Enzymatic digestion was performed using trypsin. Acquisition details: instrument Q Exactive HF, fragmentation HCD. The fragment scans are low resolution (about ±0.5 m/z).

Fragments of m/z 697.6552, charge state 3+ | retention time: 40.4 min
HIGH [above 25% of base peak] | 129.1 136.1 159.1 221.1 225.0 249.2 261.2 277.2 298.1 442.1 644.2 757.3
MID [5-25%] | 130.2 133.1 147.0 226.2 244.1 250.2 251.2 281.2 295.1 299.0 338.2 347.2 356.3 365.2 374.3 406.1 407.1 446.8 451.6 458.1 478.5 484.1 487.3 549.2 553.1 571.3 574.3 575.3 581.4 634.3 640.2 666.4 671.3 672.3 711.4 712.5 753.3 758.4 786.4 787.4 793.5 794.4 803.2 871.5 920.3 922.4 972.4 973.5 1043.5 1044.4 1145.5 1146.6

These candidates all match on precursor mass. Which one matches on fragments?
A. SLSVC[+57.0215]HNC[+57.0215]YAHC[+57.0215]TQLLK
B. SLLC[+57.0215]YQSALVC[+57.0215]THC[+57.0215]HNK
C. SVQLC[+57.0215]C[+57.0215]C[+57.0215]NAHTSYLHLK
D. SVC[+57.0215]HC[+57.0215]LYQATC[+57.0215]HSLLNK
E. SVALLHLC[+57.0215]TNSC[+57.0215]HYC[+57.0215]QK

Result: D, SVC[+57.0215]HC[+57.0215]LYQATC[+57.0215]HSLLNK. Matching the b and y ions to the spectrum gives 4 for A, 4 for B, 5 for C, 17 for D and 3 for E.

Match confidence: confident
Ion assignments: y1-H2O+ at 129.1, immonium Y at 136.1, y1+ at 147.0, a2+ at 159.1, y2-NH3+ or y4++ at 244.1, y2+ at 261.2, b3+ at 347.2, y6++ or y3-H2O+ at 356.3, y3+ at 374.3, b4+ at 484.1, y4+ at 487.3, y5+ at 574.3, b5+ at 644.2, y6+ at 711.4, b6+ at 757.3, b6+ isotope at 758.4, y7+ at 871.5, b7+ at 920.3, y8+ at 972.4, y9+ at 1043.5